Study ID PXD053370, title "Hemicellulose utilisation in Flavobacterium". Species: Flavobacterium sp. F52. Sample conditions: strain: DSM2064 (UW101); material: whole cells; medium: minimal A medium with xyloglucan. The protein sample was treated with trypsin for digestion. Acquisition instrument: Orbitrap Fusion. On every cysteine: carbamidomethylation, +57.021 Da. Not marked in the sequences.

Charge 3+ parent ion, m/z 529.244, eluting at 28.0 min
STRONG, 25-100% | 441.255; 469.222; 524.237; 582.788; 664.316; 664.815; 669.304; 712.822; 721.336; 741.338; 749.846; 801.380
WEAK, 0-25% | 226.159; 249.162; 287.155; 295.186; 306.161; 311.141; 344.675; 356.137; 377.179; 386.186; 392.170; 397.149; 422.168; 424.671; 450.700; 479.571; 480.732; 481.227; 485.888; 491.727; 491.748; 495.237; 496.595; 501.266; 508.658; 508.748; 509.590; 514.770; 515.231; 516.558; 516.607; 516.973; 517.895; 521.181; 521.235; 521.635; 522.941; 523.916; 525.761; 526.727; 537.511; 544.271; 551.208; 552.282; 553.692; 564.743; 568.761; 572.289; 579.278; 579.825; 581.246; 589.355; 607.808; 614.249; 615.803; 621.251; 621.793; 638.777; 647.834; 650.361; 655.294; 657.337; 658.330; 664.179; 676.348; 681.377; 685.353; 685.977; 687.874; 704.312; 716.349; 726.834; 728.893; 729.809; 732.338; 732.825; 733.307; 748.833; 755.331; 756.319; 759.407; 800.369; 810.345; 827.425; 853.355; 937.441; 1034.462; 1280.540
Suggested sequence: SGNYNIHNNMFFK
Estimated confidence: secure, 99%
Modifications: none
Theoretical neutral mass: 1584.7143 Da
Bonds covered: 10 of 12
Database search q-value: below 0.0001
Residues whose order the peaks leave open: F11-K13
Peak annotations: b4 at 422.17 | y3 at 441.26 | b8^2 at 450.70 | y7^2 at 469.22 | y11^3 at 481.23 | y8^2 at 525.76 | y4 at 572.29 | y9^2 at 582.79 | y10^2 at 664.32 | y10^2 isotope at 664.82 | y5-NH3 at 669.30 | y11-NH3^2 at 712.82 | y11^2 at 721.34 | y12-NH3^2 at 741.34 | y12^2 at 749.85 | y6 at 800.37 | y7 at 937.44